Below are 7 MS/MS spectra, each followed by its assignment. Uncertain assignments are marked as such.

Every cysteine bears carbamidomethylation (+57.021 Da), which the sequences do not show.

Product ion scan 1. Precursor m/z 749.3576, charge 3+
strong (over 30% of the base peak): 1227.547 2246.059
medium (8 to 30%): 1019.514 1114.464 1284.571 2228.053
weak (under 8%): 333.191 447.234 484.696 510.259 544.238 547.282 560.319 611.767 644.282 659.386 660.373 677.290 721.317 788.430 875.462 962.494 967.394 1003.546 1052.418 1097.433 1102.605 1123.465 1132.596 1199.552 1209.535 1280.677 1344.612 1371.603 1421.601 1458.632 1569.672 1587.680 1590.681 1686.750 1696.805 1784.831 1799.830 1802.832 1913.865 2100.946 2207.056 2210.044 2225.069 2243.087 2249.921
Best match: DPK[Lactyl]HCQEFLGSSEVINWK (confidence 90%)
Monoisotopic mass: 2245.0474 Da
Cleavages seen: 11 of 17
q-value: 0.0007
Protein's organism: Mus musculus
Stretches of unproven order: D1-H4, C5-E7, W17-K18
Fragment annotation:
  2246.059 parent
  1227.547 b9
  1019.514 y9
  1114.464 b8
  1284.571 b10
  1686.750 b14
  875.462 y7
  788.430 y6
  1371.603 b11
  962.494 y8
  560.319 y4
  1132.596 y10
  659.386 y5
  1587.680 b13
  1799.830 b15
  1458.632 b12
  1569.672 b13-H2O
  1199.552 a9
  1913.865 b16
  447.234 y3
  721.317 b12-NH3 2+
  967.394 b7
  333.191 y2
  1097.433 b8-NH3
  1209.535 b9-H2O
  1696.805 y14
  677.290 b11-H2O 2+
  510.259 y9 2+

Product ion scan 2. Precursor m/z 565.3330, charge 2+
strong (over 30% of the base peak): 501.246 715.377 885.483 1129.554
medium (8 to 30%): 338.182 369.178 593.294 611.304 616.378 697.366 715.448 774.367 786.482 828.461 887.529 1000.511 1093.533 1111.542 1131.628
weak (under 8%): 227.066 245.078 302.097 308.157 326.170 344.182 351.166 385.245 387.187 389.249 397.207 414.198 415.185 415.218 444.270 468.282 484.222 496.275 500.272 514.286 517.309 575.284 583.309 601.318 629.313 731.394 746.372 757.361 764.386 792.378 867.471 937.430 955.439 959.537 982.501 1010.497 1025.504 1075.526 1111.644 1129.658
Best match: ELTAVVQK[hydroxyisobutyryl]R (confidence 40%)
Fragment annotation:
  616.378 y4
  887.529 y7
  715.448 y5
  786.482 y6
  517.309 y3
  1129.658 parent
  397.207 b4-H2O
  444.270 y7 2+
  514.286 b5
  496.275 b5-H2O
  326.170 b3-H2O
  389.249 y2
  344.182 b3
  415.218 b4

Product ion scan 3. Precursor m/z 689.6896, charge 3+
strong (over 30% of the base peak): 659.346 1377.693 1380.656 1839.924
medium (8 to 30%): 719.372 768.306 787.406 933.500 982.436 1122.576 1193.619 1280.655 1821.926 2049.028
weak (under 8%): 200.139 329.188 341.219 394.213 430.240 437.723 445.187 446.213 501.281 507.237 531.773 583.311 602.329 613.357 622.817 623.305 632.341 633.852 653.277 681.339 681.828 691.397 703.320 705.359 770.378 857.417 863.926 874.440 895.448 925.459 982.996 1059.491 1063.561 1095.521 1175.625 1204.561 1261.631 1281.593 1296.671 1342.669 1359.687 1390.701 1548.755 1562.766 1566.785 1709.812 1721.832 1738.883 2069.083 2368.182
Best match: NILEK[Lactyl]HSLDASQGTATGPR (confidence 85%)
Monoisotopic mass: 2066.0392 Da
Cleavages seen: 10 of 18
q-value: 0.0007
Protein's organism: Mus musculus
Stretches of unproven order: N1-I2, E4-D9, G17-R19
Fragment annotation:
  1380.656 y14-NH3
  1839.924 y17
  659.346 y7
  787.406 y8
  1122.576 b9
  1280.655 b11
  1193.619 b10
  1821.926 y17-H2O
  602.329 y6
  874.440 y9
  1175.625 b10-H2O
  863.926 y16 2+
  1566.785 b14
  501.281 y5
  1709.812 y16-NH3
  1390.701 b12-H2O
  430.240 y4
  857.417 y9-NH3
  200.139 a2
  341.219 b3
  329.188 y3
  437.723 y9 2+
  1738.883 b16
  1548.755 b14-H2O
  770.378 y8-NH3
  394.213 y8 2+
  1721.832 b16-NH3

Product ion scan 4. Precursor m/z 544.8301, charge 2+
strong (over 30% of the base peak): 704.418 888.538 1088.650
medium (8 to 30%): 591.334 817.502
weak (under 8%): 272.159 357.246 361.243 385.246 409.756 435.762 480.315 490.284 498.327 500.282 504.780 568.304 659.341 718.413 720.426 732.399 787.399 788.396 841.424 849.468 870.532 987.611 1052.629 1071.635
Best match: TVALLTEK[hydroxyisobutyryl]K (confidence 90%)
Monoisotopic mass: 1087.6489 Da
Cleavages seen: 7 of 8
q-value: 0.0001
Protein's organism: Mus musculus
Stretches of unproven order: K8-K9
Fragment annotation:
  888.538 y7
  704.418 y5
  1088.650 parent
  591.334 y4
  817.502 y6
  272.159 b3
  490.284 y3
  480.315 b5-H2O
  870.532 y7-H2O
  361.243 y2
  357.246 a4
  498.327 b5
  435.762 y7-H2O 2+
  385.246 b4
  987.611 y8

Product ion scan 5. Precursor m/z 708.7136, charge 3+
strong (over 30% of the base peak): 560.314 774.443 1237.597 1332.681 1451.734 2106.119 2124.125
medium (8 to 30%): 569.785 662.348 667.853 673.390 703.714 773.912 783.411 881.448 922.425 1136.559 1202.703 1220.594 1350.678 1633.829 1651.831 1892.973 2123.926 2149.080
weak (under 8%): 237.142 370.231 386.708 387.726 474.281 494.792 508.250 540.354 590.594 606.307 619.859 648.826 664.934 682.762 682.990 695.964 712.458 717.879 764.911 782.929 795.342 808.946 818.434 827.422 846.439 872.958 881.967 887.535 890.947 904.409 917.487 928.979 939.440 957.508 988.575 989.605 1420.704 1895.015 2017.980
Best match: GLTHPDDSVK[hydroxyisobutyryl]TLTLSQIGR (confidence 40%)
Fragment annotation:
  774.443 y7
  2124.125 parent
  560.314 y5
  1451.734 b13
  1237.597 b11
  1332.681 b12-H2O
  1136.559 b10
  1350.678 b12
  773.912 b14-H2O 2+
  1220.594 b11-NH3
  1202.703 y10
  922.425 b9
  673.390 y6
  881.448 b16-H2O 2+
  1651.831 b15
  1892.973 b17
  1633.829 b15-H2O
  494.792 y9 2+
  887.535 y8
  237.142 y4 2+
  988.575 y9
  782.929 b14 2+
  387.726 y7 2+
  904.409 b9-H2O

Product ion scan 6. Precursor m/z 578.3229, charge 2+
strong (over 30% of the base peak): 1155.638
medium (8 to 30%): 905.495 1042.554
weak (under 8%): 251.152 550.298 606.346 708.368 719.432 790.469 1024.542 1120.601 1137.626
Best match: LHDALSAK[hydroxyisobutyryl]SK (confidence 85%)
Monoisotopic mass: 1154.6295 Da
Cleavages seen: 6 of 9
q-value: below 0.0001
Protein's organism: Mus musculus
Stretches of unproven order: S6-A7, K8-K10
Fragment annotation:
  1155.638 parent
  905.495 y8
  1042.554 y9
  719.432 y6
  790.469 y7
  251.152 b2
  606.346 y5
  550.298 b5
  1024.542 y9-H2O
  708.368 b7

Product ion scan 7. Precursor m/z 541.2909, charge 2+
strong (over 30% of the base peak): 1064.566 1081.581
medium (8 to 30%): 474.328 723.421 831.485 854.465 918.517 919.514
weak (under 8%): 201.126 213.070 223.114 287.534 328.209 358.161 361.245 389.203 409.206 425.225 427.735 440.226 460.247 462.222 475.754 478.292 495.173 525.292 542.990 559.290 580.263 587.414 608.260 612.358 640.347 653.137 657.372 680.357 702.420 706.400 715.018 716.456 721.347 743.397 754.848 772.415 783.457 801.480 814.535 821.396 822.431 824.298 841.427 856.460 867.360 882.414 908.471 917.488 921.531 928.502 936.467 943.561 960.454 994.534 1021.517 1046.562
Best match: YSDELLK[hydroxyisobutyryl]K (confidence 65%) or YSDELLKK[hydroxyisobutyryl] (confidence 25%)
Same sequence; the site is what is uncertain.
Protein's organism: Mus musculus
Fragment annotation for the leading candidate:
  1081.581 parent
  831.485 y6
  919.514 y7 isotope
  918.517 y7
  474.328 y3
  361.245 y2
  716.456 y5
  587.414 y4
  495.173 b4
  721.347 b6
  580.263 a5
  608.260 b5

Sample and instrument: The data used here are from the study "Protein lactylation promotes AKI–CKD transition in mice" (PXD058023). Sample source (organism): Mus musculus. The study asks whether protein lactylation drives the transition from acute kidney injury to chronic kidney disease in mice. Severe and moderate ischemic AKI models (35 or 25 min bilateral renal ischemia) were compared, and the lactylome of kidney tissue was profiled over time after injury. The protease used was trypsin. What were the spectra measured on? timsTOF Pro. Fragment m/z values are singly charged equivalents where a charge could be assigned, and as recorded otherwise.